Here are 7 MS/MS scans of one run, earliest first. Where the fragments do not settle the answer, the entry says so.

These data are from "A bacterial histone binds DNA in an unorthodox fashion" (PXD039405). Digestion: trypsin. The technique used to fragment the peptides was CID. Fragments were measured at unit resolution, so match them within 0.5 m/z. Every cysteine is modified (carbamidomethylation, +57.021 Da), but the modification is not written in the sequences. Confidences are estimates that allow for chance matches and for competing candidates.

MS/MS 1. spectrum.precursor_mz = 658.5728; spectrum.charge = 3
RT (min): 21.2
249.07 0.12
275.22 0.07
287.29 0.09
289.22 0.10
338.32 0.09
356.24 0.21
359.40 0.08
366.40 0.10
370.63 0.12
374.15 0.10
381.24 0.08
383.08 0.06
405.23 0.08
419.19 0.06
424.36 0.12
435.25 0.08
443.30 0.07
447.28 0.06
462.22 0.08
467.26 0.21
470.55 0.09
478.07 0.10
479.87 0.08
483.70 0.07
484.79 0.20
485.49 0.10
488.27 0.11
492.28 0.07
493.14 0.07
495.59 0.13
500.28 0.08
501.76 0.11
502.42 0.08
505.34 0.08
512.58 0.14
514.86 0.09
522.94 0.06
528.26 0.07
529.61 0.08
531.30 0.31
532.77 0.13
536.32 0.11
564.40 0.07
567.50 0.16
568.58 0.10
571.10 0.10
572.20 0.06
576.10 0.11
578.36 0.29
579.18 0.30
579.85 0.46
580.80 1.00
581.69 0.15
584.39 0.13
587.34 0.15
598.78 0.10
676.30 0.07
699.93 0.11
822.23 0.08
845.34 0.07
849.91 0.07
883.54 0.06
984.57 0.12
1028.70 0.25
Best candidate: no reliable match

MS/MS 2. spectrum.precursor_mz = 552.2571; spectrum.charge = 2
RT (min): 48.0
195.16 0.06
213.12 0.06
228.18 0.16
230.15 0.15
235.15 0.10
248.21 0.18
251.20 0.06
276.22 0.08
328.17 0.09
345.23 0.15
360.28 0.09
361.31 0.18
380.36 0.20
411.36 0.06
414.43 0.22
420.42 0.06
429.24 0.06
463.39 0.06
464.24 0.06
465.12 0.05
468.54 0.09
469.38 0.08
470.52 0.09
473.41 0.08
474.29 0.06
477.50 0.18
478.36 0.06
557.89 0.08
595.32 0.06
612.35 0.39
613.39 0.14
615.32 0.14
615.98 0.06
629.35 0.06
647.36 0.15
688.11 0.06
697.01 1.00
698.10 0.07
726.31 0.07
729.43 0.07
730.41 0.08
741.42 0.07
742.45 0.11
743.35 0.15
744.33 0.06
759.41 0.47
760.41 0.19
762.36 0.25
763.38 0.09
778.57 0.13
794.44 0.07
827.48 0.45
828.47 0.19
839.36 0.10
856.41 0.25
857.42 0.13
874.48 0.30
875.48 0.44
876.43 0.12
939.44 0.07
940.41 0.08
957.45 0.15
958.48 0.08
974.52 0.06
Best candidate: DNDFNHLTK (0.90)
Fragment ions:
248.21,y2
361.31,y3
612.35,y5
759.41,y6
380.36,y6²⁺
874.48,y7
230.15,b2
345.23,b3
743.35,b6
856.41,b7
957.45,b8
595.32,y5-NH3
741.42,y6-H2O
742.45,y6-NH3
213.12,b2-NH3
328.17,b3-NH3
726.31,b6-NH3
839.36,b7-NH3
939.44,b8-H2O
940.41,b8-NH3
613.39,y5 13C
744.33,b6 13C
760.41,y6 13C
958.48,b8 13C

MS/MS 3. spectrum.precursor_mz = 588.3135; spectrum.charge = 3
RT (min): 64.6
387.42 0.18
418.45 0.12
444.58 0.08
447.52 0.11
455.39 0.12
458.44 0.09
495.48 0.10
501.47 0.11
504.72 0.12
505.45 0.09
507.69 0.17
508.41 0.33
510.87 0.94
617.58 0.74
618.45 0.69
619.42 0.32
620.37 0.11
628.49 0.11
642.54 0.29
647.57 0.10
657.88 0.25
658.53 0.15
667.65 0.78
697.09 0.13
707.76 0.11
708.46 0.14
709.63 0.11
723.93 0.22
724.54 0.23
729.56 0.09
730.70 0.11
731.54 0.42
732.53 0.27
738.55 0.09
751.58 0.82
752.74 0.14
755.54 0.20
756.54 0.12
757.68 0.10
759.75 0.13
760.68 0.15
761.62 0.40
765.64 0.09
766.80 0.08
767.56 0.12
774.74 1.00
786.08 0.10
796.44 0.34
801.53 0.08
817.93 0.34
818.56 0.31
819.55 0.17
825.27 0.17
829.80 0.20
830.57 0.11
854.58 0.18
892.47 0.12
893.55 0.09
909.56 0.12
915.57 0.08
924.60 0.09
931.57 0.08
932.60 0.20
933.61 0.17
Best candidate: unknown

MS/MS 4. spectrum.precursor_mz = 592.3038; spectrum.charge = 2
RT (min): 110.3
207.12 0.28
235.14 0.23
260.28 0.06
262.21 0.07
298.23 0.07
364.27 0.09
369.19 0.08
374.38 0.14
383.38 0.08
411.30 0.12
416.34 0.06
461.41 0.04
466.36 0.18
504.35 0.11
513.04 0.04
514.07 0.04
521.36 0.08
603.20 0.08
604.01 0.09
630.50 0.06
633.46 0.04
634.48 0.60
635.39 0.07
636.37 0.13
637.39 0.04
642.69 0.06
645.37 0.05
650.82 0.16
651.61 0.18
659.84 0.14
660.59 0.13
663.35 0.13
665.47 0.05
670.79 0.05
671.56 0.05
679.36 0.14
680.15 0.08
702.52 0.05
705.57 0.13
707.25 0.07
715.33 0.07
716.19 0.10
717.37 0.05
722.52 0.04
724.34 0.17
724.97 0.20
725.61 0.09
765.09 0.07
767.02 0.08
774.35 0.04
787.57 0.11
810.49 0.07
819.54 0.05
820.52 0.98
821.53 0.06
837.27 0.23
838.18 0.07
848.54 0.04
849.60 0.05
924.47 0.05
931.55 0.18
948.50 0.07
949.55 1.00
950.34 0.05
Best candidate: AYIEGFENLK (0.50)
Fragment ions:
260.28,y2
374.38,y3
949.55,y8
235.14,b2
810.49,b7
924.47,b8
633.46,y5-NH3
819.54,y7-NH3
931.55,y8-H2O
663.35,b6-H2O
207.12,a2

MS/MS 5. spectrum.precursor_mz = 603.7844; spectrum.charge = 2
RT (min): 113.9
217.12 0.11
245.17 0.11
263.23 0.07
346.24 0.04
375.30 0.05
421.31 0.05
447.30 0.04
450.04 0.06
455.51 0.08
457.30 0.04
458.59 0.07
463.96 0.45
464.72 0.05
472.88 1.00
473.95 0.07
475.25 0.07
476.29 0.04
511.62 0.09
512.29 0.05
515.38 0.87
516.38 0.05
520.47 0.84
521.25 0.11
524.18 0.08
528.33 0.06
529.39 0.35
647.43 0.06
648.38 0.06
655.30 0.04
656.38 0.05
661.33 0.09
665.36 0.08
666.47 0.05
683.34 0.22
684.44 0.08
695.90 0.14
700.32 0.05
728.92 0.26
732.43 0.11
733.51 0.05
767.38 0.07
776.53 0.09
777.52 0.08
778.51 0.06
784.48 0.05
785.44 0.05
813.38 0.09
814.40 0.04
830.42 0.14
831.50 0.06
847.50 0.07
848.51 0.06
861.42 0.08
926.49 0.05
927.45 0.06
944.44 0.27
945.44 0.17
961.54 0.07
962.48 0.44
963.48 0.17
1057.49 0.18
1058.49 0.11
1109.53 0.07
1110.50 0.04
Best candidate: not identified

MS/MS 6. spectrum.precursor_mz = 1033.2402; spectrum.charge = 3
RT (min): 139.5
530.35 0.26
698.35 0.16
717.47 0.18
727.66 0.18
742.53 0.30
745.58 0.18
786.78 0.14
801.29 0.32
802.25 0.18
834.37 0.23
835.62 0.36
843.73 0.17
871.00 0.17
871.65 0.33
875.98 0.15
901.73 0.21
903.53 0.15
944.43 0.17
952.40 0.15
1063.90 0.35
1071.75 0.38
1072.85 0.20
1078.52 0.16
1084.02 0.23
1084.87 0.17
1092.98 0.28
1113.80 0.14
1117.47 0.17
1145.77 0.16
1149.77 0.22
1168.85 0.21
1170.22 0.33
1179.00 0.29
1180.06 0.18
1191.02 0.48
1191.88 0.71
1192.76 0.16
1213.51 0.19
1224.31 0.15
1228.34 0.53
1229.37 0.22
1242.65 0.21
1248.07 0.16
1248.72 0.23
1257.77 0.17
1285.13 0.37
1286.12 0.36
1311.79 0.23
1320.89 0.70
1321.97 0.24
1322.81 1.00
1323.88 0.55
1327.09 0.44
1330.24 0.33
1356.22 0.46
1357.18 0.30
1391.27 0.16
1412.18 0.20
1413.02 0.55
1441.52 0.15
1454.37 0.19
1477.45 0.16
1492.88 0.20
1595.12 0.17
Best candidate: VLEVYLPAQMGRDQIEALVTEVIAALGAK (0.90)
Fragment ions:
530.35,y6
742.53,y8
871.65,y9
1071.75,y11
871.00,y17²⁺
1191.02,y23²⁺
1248.07,y24²⁺
717.47,b6
801.29,b14²⁺
1063.90,b19²⁺
1179.00,b21²⁺
1228.34,b22²⁺
1285.13,b23²⁺
1356.22,b25²⁺
1072.85,y11 13C

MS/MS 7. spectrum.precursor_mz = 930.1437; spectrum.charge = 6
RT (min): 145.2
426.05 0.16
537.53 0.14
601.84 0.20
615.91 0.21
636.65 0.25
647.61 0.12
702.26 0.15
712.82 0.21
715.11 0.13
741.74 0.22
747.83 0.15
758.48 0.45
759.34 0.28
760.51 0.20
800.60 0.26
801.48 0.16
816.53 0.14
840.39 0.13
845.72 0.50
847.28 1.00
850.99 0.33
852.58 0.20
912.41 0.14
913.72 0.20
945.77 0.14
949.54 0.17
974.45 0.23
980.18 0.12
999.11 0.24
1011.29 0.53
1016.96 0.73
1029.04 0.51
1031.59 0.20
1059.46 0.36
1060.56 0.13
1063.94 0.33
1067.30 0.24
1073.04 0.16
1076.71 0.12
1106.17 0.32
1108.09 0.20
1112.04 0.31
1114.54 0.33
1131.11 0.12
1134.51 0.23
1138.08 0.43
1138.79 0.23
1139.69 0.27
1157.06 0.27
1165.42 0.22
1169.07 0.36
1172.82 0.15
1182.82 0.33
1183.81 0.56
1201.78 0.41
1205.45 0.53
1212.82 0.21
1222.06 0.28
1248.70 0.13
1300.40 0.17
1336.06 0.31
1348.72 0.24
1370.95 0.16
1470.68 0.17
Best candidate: not identified